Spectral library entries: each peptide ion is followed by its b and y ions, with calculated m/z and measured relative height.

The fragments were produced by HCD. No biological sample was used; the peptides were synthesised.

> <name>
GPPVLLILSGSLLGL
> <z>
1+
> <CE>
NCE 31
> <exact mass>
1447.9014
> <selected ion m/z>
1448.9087
质荷比,相对强度,归属
351.20,230,b4
464.29,510,b5
577.37,920,b6
690.45,1000,b7
759.46,160,y8
803.54,440,b8
890.57,260,b9
1034.62,200,b11
1147.71,130,b12
1260.79,80,b13

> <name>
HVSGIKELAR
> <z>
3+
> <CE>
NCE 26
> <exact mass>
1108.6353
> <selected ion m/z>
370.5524
质荷比,相对强度,归属
175.12,110,y1
237.13,270,b2
246.16,140,y2
308.69,180,y5^2+
311.69,10,b6^2+
324.17,20,b3
359.24,420,y3
376.21,150,b7^2+
381.19,270,b4
393.75,30,y7^2+
432.75,20,b8^2+
437.26,280,y8^2+
468.27,10,b9^2+
486.80,260,y9^2+
488.28,1000,y4
494.27,460,b5
616.38,220,y5
622.37,50,b6
786.48,10,y7
873.52,10,y8

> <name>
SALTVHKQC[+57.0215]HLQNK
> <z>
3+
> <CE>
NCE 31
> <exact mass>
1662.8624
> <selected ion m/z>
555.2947
质荷比,相对强度,归属
131.08,660,y2^2+
147.11,70,y1
159.08,490,b2
261.16,150,y2
272.16,140,b3
320.18,20,y5^2+
373.21,100,b4
389.21,80,y3
400.20,20,y6^2+
464.23,20,y7^2+
472.28,20,b5
502.30,110,y4
528.27,150,y8^2+
581.79,30,b10^2+
596.80,750,y9^2+
609.34,30,b6
638.33,80,b11^2+
639.36,100,y5
646.34,400,y10^2+
696.86,1000,y11^2+
702.36,60,b12^2+
753.40,850,y12^2+
759.39,60,b13^2+
788.92,90,y13^2+
799.39,70,y6
927.45,90,y7
1055.54,90,y8
1192.60,30,y9

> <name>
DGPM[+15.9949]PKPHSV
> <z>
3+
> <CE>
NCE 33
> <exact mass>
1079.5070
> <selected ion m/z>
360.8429
质荷比,相对强度,归属
118.09,120,y1
173.06,190,b2
205.12,320,y2
270.11,40,b3
332.69,260,y6^2+
342.18,200,y3
406.21,200,y7^2+
439.23,1000,y4
454.74,220,y8^2+
483.25,30,y9^2+
567.32,140,y5
664.38,630,y6
811.41,50,y7